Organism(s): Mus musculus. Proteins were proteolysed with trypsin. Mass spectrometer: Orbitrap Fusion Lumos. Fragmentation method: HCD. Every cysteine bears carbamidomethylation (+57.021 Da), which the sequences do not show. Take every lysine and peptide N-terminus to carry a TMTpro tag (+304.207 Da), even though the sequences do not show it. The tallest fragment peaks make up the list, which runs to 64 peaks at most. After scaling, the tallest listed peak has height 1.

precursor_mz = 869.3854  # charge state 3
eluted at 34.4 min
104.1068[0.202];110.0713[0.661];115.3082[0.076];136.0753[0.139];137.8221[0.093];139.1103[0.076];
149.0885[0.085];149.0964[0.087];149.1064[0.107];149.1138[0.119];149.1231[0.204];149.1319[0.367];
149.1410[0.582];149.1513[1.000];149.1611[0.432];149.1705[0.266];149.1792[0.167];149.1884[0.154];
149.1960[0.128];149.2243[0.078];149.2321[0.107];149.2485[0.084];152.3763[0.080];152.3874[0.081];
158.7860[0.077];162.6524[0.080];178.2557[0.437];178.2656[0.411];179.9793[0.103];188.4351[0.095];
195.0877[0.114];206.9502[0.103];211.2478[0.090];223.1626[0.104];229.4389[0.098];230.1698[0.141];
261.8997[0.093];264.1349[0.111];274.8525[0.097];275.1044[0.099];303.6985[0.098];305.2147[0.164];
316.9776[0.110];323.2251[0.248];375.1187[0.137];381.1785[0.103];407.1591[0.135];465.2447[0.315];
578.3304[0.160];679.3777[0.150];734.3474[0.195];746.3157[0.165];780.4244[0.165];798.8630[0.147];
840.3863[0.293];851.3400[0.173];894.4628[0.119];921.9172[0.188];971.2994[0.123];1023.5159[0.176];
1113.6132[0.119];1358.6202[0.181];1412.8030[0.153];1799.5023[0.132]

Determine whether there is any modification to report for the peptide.
No modification to report.

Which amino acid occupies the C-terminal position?
Aspartate, symbol D.

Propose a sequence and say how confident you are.
CLTTNEYDGHTTYPSHQYD
Certainty: confident, 99%

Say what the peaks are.
746.3157 is y6; 465.2447 is b1; 578.3304 is b2; 679.3777 is b3; 780.4244 is b4; 894.4628 is b5; 1023.5159 is b6; 1358.6202 is b9; 798.8630 is b11²⁺; 407.1591 is y3-H2O; 840.3863 is b12-H2O²⁺; 921.9172 is b13-H2O²⁺; 110.0713 is imm(H); 136.0753 is imm(Y); 305.2147 is tag ion

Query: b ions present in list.
b1, b2, b3, b4, b5, b6, b9 and b11.

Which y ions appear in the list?
y6.

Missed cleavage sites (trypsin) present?
No site was missed.